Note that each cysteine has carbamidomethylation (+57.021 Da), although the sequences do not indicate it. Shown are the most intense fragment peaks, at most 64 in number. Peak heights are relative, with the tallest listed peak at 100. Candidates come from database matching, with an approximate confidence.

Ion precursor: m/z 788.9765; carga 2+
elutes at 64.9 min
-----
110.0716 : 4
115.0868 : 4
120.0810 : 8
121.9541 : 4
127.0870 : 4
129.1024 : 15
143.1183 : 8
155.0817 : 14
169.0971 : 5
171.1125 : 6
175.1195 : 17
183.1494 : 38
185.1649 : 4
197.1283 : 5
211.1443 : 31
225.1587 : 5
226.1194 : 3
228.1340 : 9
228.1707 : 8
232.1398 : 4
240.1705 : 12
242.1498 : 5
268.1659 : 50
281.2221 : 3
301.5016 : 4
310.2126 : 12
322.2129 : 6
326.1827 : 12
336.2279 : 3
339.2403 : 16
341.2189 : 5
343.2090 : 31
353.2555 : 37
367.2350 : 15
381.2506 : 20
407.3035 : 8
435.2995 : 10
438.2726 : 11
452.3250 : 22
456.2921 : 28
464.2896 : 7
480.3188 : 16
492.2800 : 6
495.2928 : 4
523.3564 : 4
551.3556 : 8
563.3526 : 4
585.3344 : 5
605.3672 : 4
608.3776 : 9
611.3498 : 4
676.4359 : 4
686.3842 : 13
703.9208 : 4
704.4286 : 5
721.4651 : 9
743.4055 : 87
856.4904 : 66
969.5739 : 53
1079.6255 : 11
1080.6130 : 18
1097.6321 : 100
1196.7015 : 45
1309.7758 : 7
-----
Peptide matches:
- LGPLVQLLGTELPAR | almost certain, 99%
PTMs: none
Calculated mass: 1575.9348 Da
Bond coverage: 12 of 14
Residues whose order the peaks leave open: L1-G2, P13-A14
Peak assignments: 127.0870 -> internal-GP-CO; 143.1183 -> a2; 155.0817 -> internal-GP; 169.0971 -> internal-PA; 171.1125 -> b2; 175.1195 -> y1; 183.1494 -> internal-PL-CO; 211.1443 -> internal-PL; 228.1340 -> internal-VQ; 240.1705 -> a3; 242.1498 -> internal-QL; 268.1659 -> b3; 310.2126 -> internal-PLV; 326.1827 -> y3-NH3; 341.2189 -> internal-LVQ; 343.2090 -> y3; 353.2555 -> a4; 367.2350 -> internal-GPLV; 381.2506 -> b4; 438.2726 -> internal-PLVQ; 452.3250 -> a5; 456.2921 -> y4; 480.3188 -> b5; 551.3556 -> internal-PLVQL; 585.3344 -> y5; 608.3776 -> b6; 686.3842 -> y6; 703.9208 -> y13²⁺; 704.4286 -> b7-NH3; 721.4651 -> b7; 743.4055 -> y7; 856.4904 -> y8; 969.5739 -> y9; 1079.6255 -> y10-H2O; 1080.6130 -> y10-NH3; 1097.6321 -> y10; 1196.7015 -> y11; 1309.7758 -> y12

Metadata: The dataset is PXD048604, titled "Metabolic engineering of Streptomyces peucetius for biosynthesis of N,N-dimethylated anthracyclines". Taxonomy: Streptomyces peucetius subsp. caesius. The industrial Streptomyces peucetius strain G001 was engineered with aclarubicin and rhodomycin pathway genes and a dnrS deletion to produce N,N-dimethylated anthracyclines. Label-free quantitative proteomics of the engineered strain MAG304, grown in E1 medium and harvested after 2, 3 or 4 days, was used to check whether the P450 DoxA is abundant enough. Proteolysis was carried out with trypsin. MS2 spectra: HCD, acquired on Q Exactive HF.